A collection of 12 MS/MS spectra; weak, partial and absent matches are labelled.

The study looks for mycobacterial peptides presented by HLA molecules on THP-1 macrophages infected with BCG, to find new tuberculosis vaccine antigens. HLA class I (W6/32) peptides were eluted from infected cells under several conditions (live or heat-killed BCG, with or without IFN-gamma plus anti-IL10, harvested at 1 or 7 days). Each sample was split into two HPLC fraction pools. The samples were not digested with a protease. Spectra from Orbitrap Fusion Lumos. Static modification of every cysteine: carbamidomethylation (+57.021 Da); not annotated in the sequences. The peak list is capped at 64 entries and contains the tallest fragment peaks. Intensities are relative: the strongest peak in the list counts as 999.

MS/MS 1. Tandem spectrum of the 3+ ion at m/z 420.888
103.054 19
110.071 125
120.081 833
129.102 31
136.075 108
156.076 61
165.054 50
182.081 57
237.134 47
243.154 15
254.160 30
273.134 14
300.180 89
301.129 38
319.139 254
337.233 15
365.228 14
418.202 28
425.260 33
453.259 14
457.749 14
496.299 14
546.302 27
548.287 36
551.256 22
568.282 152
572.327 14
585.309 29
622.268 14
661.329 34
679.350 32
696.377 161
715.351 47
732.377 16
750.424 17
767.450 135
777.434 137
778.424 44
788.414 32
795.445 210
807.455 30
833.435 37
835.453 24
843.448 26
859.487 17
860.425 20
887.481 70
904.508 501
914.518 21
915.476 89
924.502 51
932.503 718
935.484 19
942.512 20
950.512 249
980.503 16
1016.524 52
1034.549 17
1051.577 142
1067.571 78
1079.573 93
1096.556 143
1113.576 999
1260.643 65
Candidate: FPRAQDKVHY
ID confidence: 0.99
Calculated monoisotopic mass: 1259.6411 Da; Share of listed intensity explained: 55%; Precursor neutral mass: 1259.642 Da; Residues whose order the peaks leave open: A4-Q5
Fragment ions:
mz,ion
110.07,imm(H)
120.08,imm(F)
136.08,imm(Y)
182.08,y1
237.13,internal VH
254.16,internal PR
301.13,y2-H2O
319.14,y2
365.23,internal KVH
453.26,internal PRAQ
546.30,y4
548.29,y9-H2O^2+
568.28,internal PRAQD
661.33,y5
696.38,internal PRAQDK
715.35,b6
843.45,b7
860.43,y7
914.52,a8
924.50,b8-H2O
942.51,b8
1016.52,y8
1051.58,a9
1079.57,b9
1096.56,y9-NH3
1113.58,y9
1260.64,parent

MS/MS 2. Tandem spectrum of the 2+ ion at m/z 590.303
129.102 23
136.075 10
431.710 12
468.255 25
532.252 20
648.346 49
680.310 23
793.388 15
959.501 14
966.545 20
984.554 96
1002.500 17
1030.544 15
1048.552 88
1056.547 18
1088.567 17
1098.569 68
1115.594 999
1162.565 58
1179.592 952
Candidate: RM[+15.9949]IDIQTRM
ID confidence: 0.80
Precursor neutral mass: 1178.591 Da
Fragment ions:
mz,ion
468.26,b4-CH4SO
532.25,b4
648.35,y5
959.50,y8-CH4SO
966.55,b8-CH4SO
1030.54,b8
1179.59,parent

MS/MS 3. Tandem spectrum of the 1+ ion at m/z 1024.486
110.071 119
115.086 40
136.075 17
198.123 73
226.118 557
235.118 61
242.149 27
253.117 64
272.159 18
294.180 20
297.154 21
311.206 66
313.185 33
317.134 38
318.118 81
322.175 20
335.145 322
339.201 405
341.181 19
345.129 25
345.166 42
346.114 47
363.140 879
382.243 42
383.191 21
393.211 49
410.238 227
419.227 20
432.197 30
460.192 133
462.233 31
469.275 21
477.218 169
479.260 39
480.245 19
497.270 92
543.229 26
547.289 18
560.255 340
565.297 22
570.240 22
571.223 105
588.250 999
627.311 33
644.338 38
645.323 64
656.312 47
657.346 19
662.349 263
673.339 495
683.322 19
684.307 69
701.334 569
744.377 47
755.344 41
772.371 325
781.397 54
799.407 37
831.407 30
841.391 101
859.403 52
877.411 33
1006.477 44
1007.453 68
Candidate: [-17.0265]-QNHPQLASF
ID confidence: 0.99
Calculated monoisotopic mass: 1023.4774 Da; Share of listed intensity explained: 90%; Precursor neutral mass: 1023.479 Da; Residues whose order the peaks leave open: Q1-N2
Fragment ions:
mz,ion
110.07,imm(H)
198.12,internal PQ-CO
226.12,internal PQ
235.12,internal HP
242.15,internal QL
253.12,y2
272.16,internal LAS
313.19,internal QLA
335.15,a3
339.20,internal PQL
363.14,b3
410.24,internal PQLA
419.23,y4-H2O
432.20,a4
460.19,b4
477.22,internal NHPQ
497.27,internal PQLAS
547.29,y5-H2O
560.26,a5
565.30,y5
570.24,b5-H2O
571.22,b5-NH3
588.25,b5
644.34,y6-H2O
645.32,y6-NH3
662.35,y6
673.34,a6
683.32,b6-H2O
684.31,b6-NH3
701.33,b6
744.38,a7
755.34,b7-NH3
772.37,b7
781.40,y7-H2O
799.41,y7
831.41,a8
841.39,b8-H2O
859.40,b8
1006.48,parent-H2O
1007.45,parent-NH3

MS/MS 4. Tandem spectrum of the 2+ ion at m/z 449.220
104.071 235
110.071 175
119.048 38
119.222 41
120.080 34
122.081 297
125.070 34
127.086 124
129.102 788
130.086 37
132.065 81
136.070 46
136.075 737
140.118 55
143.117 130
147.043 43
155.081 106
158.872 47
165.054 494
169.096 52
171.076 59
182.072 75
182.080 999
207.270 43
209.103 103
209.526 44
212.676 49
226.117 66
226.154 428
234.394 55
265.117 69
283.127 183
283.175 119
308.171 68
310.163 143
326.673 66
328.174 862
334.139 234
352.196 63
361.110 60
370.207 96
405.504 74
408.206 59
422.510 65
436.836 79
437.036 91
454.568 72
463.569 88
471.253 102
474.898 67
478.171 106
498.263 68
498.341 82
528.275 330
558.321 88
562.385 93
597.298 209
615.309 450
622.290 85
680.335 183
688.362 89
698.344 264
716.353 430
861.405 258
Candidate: GPKSTGSTY
ID confidence: 0.99
Calculated monoisotopic mass: 896.4240 Da; Share of listed intensity explained: 40%; Precursor neutral mass: 896.425 Da; Residues whose order the peaks leave open: G1-P2
Fragment ions:
mz,ion
127.09,a2
136.08,imm(Y)
155.08,b2
182.08,y1
265.12,y2-H2O
283.13,y2
283.18,b3
352.20,b4-H2O
370.21,b4
471.25,b5
528.28,b6
597.30,b7-H2O
615.31,b7
688.36,a8
698.34,b8-H2O
716.35,b8

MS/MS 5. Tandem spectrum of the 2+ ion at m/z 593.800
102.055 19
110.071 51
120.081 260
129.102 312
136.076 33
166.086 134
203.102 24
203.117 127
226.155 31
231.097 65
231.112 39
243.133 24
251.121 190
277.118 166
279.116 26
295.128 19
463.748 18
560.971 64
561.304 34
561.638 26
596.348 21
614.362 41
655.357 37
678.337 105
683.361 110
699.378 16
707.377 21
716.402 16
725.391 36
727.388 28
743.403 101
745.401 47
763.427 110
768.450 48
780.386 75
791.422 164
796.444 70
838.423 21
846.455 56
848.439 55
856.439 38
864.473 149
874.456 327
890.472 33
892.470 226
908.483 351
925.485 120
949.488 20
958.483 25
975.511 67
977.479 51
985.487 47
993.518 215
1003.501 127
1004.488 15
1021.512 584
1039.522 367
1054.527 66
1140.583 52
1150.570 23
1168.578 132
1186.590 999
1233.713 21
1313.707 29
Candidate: FMKRDLTEF
ID confidence: 0.99
Calculated monoisotopic mass: 1185.5852 Da; Share of listed intensity explained: 69%; Precursor neutral mass: 1185.585 Da; Residues whose order the peaks leave open: R4-D5
Fragment ions:
mz,ion
102.06,imm(E)
120.08,imm(F)
166.09,y1
203.10,internal TE-CO
231.10,internal TE
251.12,a2
277.12,y2-H2O
279.12,b2
295.13,y2
678.34,b5
763.43,a6
780.39,y6
791.42,b6
864.47,a7
874.46,b7-H2O
890.47,y7-H2O
892.47,b7
908.48,y7
993.52,a8
1003.50,b8-H2O
1004.49,b8-NH3
1021.51,b8
1039.52,y8
1186.59,parent

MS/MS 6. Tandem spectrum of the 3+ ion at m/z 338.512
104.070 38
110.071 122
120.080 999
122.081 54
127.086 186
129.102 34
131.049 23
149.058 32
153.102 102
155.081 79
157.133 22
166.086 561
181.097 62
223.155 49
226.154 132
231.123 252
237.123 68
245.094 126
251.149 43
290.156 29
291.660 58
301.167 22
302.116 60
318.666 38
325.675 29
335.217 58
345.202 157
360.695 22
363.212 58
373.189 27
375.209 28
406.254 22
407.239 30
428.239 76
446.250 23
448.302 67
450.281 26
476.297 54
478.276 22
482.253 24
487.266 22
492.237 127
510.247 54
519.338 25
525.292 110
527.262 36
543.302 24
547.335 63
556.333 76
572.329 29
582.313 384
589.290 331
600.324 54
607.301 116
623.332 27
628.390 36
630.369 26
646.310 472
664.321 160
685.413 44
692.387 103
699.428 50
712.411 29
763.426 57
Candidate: GPM[+15.9949]PKHIAF
ID confidence: 0.99
Calculated monoisotopic mass: 1012.5164 Da; Share of listed intensity explained: 56%; Precursor neutral mass: 1012.514 Da; Residues whose order the peaks leave open: G1-P2, P4-K5
Fragment ions:
mz,ion
110.07,imm(H)
120.08,imm(F)
127.09,a2
155.08,b2
166.09,y1
223.16,internal HI-CO
226.15,internal PK
237.12,y2
245.09,internal PM[+15.9949]
251.15,internal HI
302.12,b3
363.21,internal PKH
373.19,internal M[+15.9949]PK
450.28,internal KHIA
476.30,internal PKHI
487.27,y4
510.25,internal M[+15.9949]PKH
527.26,b5
547.34,internal PKHIA
600.32,b6-CH4SO
607.30,internal PM[+15.9949]PKH
646.31,b6-H2O
664.32,b6
712.41,y6

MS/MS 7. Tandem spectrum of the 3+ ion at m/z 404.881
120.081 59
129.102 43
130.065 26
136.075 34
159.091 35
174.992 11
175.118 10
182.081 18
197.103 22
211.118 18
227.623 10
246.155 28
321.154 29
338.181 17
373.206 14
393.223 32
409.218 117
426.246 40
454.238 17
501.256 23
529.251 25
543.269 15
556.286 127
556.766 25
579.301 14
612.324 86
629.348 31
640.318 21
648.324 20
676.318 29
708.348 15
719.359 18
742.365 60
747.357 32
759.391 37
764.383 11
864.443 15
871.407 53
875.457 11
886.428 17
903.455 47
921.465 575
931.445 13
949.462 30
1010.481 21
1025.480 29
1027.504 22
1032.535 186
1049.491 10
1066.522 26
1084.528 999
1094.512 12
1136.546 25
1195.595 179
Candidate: KGREWFARY
ID confidence: 0.99
Calculated monoisotopic mass: 1211.6200 Da; Share of listed intensity explained: 49%; Precursor neutral mass: 1211.621 Da; Residues whose order the peaks leave open: none
Fragment ions:
mz,ion
120.08,imm(F)
136.08,imm(Y)
159.09,imm(W)
182.08,y1
227.62,b4-NH3^2+
321.15,y2-NH3
338.18,y2
409.22,y3
454.24,b4-NH3
529.25,internal GREW
556.29,y4
640.32,b5-NH3
742.37,y5
871.41,y6
875.46,b7
1010.48,y7-NH3
1027.50,y7
1066.52,y8-H2O
1084.53,y8

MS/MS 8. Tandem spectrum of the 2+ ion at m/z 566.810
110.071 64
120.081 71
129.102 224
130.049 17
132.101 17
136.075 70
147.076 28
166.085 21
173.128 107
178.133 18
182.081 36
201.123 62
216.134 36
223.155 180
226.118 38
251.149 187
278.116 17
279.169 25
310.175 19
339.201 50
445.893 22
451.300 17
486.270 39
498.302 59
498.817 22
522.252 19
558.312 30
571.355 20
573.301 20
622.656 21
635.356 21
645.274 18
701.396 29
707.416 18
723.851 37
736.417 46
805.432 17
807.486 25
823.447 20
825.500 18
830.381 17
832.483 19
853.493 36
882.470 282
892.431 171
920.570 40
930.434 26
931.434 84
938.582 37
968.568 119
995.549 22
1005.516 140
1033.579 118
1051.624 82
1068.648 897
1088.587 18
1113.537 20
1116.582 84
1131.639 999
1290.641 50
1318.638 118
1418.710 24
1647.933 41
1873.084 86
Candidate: HLPQIFSKY
ID confidence: 0.99
Calculated monoisotopic mass: 1131.6077 Da; Share of listed intensity explained: 19%; Precursor neutral mass: 1131.605 Da; Residues whose order the peaks leave open: P3-F6
Fragment ions:
mz,ion
110.07,imm(H)
120.08,imm(F)
136.08,imm(Y)
182.08,y1
223.16,a2
251.15,b2
310.18,y2
736.42,b6
805.43,b7-H2O
823.45,b7
882.47,y7
995.55,y8

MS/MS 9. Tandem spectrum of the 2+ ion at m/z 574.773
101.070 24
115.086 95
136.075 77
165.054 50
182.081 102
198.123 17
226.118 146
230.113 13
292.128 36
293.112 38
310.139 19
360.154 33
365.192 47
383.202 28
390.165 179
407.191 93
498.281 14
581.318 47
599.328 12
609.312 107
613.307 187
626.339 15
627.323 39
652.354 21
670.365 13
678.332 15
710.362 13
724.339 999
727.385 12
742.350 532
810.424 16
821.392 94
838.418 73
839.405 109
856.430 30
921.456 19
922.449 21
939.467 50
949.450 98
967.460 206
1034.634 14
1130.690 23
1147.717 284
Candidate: EPRPFDPQY
ID confidence: 0.99
Calculated monoisotopic mass: 1147.5298 Da; Share of listed intensity explained: 81%; Precursor neutral mass: 1147.531 Da; Residues whose order the peaks leave open: E1-R3, P4-F5
Fragment ions:
mz,ion
101.07,imm(Q)
136.08,imm(Y)
182.08,y1
198.12,internal PQ-CO
226.12,internal PQ
292.13,y2-H2O
293.11,y2-NH3
310.14,y2
360.15,internal PFD
365.19,b3-H2O
383.20,b3
390.17,y3-NH3
407.19,y3
498.28,internal PRPF
599.33,a5
609.31,b5-H2O
613.31,internal PRPFD
627.32,b5
710.36,internal PRPFDP
724.34,b6-H2O
742.35,b6
821.39,b7-H2O
839.41,b7
939.47,a8
949.45,b8-H2O
967.46,b8

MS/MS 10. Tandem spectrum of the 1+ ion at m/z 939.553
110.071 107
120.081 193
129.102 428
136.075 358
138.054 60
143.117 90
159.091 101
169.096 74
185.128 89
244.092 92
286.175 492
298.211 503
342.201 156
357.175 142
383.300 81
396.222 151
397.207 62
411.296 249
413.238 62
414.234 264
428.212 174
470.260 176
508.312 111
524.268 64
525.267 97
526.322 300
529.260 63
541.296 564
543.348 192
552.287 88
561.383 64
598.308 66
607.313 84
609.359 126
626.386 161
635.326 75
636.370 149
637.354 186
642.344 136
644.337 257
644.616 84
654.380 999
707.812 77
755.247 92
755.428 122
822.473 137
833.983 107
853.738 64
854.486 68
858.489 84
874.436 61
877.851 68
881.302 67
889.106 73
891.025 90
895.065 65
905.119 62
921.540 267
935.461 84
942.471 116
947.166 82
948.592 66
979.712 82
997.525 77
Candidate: ALLLDQPAV
ID confidence: 0.99
Calculated monoisotopic mass: 938.5437 Da; Share of listed intensity explained: 52%; Precursor neutral mass: 938.546 Da; Residues whose order the peaks leave open: A1-L2, P7-A8
Fragment ions:
mz,ion
169.10,internal PA
185.13,b2
244.09,internal DQ
286.18,y3
298.21,b3
342.20,internal LLD
357.18,internal LDQ
383.30,a4
396.22,y4-H2O
397.21,y4-NH3
411.30,b4
414.23,y4
470.26,internal LLDQ
508.31,b5-H2O
526.32,b5
529.26,y5
626.39,a6
636.37,b6-H2O
637.35,b6-NH3
642.34,y6
654.38,b6
755.43,y7
822.47,b8
921.54,parent-H2O

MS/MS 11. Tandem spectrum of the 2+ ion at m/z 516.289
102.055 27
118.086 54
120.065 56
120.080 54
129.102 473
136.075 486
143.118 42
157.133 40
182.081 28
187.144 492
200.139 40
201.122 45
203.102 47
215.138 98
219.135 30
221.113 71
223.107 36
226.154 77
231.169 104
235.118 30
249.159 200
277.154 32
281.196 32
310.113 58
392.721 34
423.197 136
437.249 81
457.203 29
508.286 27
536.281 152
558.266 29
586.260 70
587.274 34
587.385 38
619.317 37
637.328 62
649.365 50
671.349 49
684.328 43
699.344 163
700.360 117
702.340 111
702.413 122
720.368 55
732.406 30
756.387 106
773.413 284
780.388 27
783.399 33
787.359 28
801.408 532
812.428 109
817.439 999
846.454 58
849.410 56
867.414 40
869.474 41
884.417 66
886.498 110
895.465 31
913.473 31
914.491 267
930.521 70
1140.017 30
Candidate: TLDDRTVLV
ID confidence: 0.99
Calculated monoisotopic mass: 1030.5659 Da; Share of listed intensity explained: 48%; Precursor neutral mass: 1030.563 Da; Residues whose order the peaks leave open: R5-T6
Fragment ions:
mz,ion
118.09,y1
187.14,a2
201.12,internal TV
215.14,b2
231.17,y2
587.39,y5
684.33,b6-H2O
702.34,b6
702.41,y6
773.41,a7
783.40,b7-H2O
801.41,b7
817.44,y7
886.50,a8
914.49,b8
930.52,y8

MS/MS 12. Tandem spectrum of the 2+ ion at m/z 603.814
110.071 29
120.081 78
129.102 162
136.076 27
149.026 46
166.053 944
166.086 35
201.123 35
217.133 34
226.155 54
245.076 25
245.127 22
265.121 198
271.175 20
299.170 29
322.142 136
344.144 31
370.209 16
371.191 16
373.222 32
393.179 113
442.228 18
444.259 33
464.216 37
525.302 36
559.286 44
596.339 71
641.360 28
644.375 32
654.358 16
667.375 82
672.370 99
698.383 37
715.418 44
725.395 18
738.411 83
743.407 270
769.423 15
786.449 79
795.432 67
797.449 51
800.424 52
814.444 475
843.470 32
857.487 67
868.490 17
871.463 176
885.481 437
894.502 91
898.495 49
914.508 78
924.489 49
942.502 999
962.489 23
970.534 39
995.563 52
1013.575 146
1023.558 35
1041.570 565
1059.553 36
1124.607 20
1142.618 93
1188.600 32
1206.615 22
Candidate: FPKADLAAAGVM[+15.9949]
ID confidence: 0.99
Calculated monoisotopic mass: 1205.6114 Da; Share of listed intensity explained: 79%; Precursor neutral mass: 1205.613 Da; Residues whose order the peaks leave open: none
Fragment ions:
mz,ion
120.08,imm(F)
166.05,y1
201.12,y2-CH4SO
217.13,a2
226.16,internal PK
245.13,b2
265.12,y2
299.17,internal AAGV
322.14,y3
371.19,internal ADLA
373.22,b3
393.18,y4
444.26,b4
464.22,y5
525.30,internal PKADL
559.29,b5
596.34,internal PKADLA
644.38,a6
654.36,b6-H2O
672.37,b6
725.40,b7-H2O
743.41,b7
786.45,a8
814.44,b8
857.49,a9
885.48,b9
898.50,y10-CH4SO
914.51,a10
924.49,b10-H2O
942.50,b10
962.49,y10
1013.58,a11
1023.56,b11-H2O
1041.57,b11
1059.55,y11
1206.62,parent